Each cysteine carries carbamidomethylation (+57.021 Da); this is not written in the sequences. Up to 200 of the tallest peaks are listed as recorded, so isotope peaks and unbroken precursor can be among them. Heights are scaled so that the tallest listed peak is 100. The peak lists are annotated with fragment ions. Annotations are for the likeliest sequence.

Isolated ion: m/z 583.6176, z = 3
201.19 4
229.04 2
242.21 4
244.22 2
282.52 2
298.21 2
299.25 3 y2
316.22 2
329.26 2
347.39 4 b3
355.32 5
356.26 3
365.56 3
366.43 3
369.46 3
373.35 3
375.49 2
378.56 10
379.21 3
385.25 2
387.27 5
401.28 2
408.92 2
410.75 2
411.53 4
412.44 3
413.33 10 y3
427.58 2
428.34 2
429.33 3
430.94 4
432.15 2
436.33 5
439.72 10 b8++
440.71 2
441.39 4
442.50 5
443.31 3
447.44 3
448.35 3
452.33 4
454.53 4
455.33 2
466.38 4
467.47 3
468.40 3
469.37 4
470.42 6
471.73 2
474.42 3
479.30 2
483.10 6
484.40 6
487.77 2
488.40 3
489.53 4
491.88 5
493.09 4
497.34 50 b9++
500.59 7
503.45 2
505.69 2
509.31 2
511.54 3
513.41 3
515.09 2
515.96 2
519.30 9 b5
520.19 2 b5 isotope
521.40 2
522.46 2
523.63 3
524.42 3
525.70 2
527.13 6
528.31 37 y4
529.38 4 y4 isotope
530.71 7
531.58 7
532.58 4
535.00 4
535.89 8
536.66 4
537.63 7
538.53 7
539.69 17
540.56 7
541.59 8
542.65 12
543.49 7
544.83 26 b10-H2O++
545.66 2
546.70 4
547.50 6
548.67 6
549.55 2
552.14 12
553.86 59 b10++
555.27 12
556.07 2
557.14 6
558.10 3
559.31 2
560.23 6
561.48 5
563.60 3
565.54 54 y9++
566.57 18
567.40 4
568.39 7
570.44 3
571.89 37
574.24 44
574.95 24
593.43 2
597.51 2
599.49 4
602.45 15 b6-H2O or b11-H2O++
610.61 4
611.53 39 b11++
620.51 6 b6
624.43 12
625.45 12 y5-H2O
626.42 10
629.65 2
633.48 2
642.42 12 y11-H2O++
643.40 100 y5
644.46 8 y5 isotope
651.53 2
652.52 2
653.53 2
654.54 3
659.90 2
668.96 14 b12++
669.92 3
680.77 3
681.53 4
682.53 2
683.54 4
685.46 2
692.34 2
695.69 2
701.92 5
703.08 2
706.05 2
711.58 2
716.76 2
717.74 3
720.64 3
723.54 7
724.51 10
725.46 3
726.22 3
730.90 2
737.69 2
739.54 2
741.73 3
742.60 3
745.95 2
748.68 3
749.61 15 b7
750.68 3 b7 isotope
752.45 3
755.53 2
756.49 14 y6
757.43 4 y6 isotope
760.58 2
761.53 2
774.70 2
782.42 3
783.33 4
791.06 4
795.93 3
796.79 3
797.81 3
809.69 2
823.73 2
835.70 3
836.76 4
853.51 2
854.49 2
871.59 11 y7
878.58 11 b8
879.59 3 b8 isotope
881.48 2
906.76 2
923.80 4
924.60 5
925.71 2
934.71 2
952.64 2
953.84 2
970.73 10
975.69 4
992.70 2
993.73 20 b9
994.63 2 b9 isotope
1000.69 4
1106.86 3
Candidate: K[+8.0142]PITATEEDLDDNNR[+10.0083]
Conf.: 99%
Other candidates: none in contention
Modified residues: a heavy SILAC label on K1 and a heavy SILAC label on R15
Calculated mass: 1747.8343 Da
Measured neutral mass: 1747.831 Da
Residues the ladder does not order: K1-I3, T4-A5, N14-R15

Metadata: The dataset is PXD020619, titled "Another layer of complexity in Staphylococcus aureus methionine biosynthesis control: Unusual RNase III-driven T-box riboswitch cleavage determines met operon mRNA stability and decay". The sample was obtained from Staphylococcus aureus subsp. aureus str. Newman. Enzyme: trypsin. Precursors were fragmented using CID. MS2 resolution: low (0.5 m/z tolerance).